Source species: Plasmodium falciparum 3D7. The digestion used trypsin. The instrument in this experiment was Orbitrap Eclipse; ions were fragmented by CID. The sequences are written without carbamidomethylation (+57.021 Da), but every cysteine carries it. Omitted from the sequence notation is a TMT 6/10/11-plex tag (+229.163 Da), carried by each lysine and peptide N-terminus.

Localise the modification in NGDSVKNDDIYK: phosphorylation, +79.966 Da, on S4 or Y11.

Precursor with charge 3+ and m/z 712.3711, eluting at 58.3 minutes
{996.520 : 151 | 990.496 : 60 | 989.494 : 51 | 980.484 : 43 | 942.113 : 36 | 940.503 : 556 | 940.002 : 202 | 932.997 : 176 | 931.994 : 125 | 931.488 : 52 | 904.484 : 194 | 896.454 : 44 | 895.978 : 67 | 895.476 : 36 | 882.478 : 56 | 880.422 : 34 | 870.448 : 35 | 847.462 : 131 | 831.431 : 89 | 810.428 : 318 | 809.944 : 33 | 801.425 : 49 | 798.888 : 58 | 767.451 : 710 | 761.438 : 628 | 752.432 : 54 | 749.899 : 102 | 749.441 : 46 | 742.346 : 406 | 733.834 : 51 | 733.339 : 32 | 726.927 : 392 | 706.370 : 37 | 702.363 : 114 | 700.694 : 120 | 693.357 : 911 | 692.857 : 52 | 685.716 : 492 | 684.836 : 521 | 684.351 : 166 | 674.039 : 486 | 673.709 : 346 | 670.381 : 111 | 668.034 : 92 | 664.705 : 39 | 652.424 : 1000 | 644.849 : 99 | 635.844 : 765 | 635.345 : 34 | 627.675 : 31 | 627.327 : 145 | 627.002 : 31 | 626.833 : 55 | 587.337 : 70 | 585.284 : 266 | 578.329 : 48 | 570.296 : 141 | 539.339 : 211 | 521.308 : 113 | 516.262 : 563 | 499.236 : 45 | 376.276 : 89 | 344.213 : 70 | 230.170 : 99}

y3 at 652.424, b8²⁺ at 684.836 and y4 at 767.451 can be explained by S4 but not by Y11. The answer is S4, corresponding to NGDS[Phospho]VKNDDIYK.

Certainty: very high
Interpreted peaks: 230.170 -> tag ion, 344.213 -> b1, 376.276 -> y1, 499.236 -> b3-NH3, 516.262 -> b3, 521.308 -> b6-H3PO4²⁺, 539.339 -> y2, 570.296 -> b6²⁺, 578.329 -> b7-H3PO4²⁺, 585.284 -> b4-H3PO4, 587.337 -> int(KND), 635.844 -> b8-H3PO4²⁺, 652.424 -> y3, 684.351 -> b5-H3PO4, 684.836 -> b8²⁺, 693.357 -> b9-H3PO4²⁺, 702.363 -> int(KNDD), 706.370 -> parent-H2O³⁺, 726.927 -> y8²⁺, 733.339 -> b9-H2O²⁺, 733.834 -> b9-NH3²⁺, 742.346 -> b9²⁺, 749.441 -> y4-H2O, 749.899 -> b10-H3PO4²⁺, 761.438 -> y9-H3PO4²⁺, 767.451 -> y4, 798.888 -> b10²⁺, 801.425 -> y9-H2O²⁺, 810.428 -> y9²⁺, 831.431 -> b11-H3PO4²⁺, 847.462 -> y11-H3PO4²⁺, 880.422 -> b11²⁺, 882.478 -> y5, 896.454 -> y11²⁺, 996.520 -> y6